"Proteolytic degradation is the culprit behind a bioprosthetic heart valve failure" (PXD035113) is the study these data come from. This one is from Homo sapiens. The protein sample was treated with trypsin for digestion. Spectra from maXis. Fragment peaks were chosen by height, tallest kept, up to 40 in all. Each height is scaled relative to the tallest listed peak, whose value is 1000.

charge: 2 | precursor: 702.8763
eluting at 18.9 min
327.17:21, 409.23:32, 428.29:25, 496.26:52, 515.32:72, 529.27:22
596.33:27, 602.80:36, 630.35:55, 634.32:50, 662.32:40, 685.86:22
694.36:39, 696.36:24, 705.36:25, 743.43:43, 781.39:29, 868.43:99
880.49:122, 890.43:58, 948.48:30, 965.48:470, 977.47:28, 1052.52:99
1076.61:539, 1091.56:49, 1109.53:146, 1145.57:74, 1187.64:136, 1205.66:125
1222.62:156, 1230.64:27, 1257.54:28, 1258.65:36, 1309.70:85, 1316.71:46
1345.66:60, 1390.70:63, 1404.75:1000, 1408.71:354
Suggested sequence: AQEPVHLDSPAIK, probability 0.99
Explained intensity: 55%
Source protein: Alpha-1B-glycoprotein (A1BG, P04217)
Organism: Homo sapiens
Observed mass: 1403.738 Da
Termini: one end was not made by the enzyme
Order taken from the database: A1-Q2, P4-V5, P10-A11
Identified fragments: y4 at 428.29, y5 at 515.32, y6 at 630.35, b6 at 662.32, precursor-NH3++ at 694.36, y7 at 743.43, y8 at 880.49, b8 at 890.43, b9 at 977.47, y10 at 1076.61, b11 at 1145.57, y11-H2O at 1187.64, y11 at 1205.66, a12 at 1230.64, b12 at 1258.65, y12-NH3 at 1316.71, precursor at 1404.75